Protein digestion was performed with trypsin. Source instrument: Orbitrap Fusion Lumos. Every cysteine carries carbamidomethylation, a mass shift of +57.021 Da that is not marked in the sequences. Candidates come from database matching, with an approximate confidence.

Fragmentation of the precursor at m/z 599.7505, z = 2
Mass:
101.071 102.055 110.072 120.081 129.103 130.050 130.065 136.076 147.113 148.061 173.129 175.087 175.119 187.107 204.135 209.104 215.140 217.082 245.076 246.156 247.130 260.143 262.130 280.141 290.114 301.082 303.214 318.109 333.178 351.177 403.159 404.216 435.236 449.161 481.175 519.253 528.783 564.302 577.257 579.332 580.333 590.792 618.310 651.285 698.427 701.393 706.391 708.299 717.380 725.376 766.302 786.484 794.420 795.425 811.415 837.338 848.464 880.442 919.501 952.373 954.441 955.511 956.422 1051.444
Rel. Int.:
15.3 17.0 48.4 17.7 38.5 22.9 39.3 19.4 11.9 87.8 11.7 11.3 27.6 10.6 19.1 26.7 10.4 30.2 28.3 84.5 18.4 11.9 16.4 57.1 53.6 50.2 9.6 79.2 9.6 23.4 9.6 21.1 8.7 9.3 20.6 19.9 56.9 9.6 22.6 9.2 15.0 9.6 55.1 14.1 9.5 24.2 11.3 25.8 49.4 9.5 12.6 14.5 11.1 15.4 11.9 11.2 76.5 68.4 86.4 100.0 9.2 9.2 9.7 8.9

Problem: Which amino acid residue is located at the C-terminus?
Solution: It is glutamate (E).

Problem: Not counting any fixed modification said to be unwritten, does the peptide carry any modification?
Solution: No, there is none to report.

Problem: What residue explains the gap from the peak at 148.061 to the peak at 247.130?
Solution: It works out to 99.069, which fits valine (V) (residue mass 99.068).

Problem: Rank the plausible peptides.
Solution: DEMKFDADVE, probability 99%

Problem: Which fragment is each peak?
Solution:
m/z 102.055: Imm-E
m/z 120.081: Imm-F
m/z 130.050: y1-H2O
m/z 148.061: y1
m/z 217.082: a2
m/z 245.076: b2
m/z 247.130: y2
m/z 651.285: b5
m/z 766.302: b6
m/z 837.338: b7
m/z 952.373: b8
m/z 954.441: y8
m/z 1051.444: b9
Another precursor seems to contribute: AAHAFNLLDAR [z=2] - y1 175.119, y2 246.156, b3 280.141, b4 351.177, y6 701.393, b7 725.376, y7 848.464, y8 919.501